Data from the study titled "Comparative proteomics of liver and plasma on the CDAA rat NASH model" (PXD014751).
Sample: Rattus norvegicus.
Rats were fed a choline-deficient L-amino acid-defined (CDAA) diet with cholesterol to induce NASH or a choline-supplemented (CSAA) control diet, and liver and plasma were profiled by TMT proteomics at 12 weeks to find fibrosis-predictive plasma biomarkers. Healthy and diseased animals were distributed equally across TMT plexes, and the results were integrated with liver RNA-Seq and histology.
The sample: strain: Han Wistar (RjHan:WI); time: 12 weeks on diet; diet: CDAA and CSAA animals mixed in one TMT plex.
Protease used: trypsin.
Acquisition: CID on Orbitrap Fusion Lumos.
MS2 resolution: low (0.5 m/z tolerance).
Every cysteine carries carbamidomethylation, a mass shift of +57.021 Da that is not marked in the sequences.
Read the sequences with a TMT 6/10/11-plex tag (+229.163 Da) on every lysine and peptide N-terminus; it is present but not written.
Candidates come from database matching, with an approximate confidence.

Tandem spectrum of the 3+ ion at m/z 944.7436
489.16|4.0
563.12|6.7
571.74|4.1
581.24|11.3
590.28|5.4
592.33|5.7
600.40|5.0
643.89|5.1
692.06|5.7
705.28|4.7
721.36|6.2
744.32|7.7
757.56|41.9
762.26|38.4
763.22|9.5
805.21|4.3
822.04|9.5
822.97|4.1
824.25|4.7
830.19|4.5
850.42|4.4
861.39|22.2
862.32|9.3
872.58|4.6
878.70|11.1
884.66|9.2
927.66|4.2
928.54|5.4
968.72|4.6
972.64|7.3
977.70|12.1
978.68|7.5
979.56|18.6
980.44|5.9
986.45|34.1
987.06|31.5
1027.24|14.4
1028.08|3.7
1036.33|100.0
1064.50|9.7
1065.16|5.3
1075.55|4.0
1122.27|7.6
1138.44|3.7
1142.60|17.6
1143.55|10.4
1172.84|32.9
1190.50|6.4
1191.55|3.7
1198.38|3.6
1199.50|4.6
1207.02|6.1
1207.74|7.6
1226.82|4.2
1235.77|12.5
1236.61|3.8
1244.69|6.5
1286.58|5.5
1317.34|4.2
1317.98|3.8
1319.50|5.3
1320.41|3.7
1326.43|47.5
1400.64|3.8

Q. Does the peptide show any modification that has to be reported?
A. No reportable modification.

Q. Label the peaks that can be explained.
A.
m/z 489.16: y4
m/z 590.28: y5
m/z 705.28: y6
m/z 762.26: y7
m/z 861.39: y8
m/z 1075.55: y10
m/z 1190.50: y11
m/z 1319.50: y12
m/z 592.33: b3
m/z 721.36: b4
m/z 850.42: b5
m/z 979.56: b6
m/z 1142.60: b7
m/z 1199.50: b8
m/z 1286.58: b9
m/z 1400.64: b10
m/z 757.56: b11++
m/z 822.04: b12++
m/z 986.45: b15++
m/z 1036.33: b16++
m/z 1064.50: b17++
m/z 1122.27: b18++
m/z 1172.84: b19++
m/z 1244.69: b21++
m/z 1326.43: b22++
m/z 744.32: y7-H2O
m/z 977.70: b15-H2O++
m/z 1027.24: b16-H2O++
m/z 1235.77: b21-H2O++
m/z 763.22: y7 iso1
m/z 862.32: y8 iso1
m/z 980.44: b6 iso1
m/z 1143.55: b7 iso1
m/z 1191.55: y11 iso1
m/z 1320.41: y12 iso1

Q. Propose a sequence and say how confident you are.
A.
#1 QAYEEEYGSNLEDDVVGDTSGYY (0.99)

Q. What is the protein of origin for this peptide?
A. Annexin A5 (Anxa5, P14668), residues 125 to 147.

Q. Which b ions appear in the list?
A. b3, b4, b5, b6, b7, b8, b9, b10, b11, b12, b15, b16, b17, b18, b19, b21 and b22.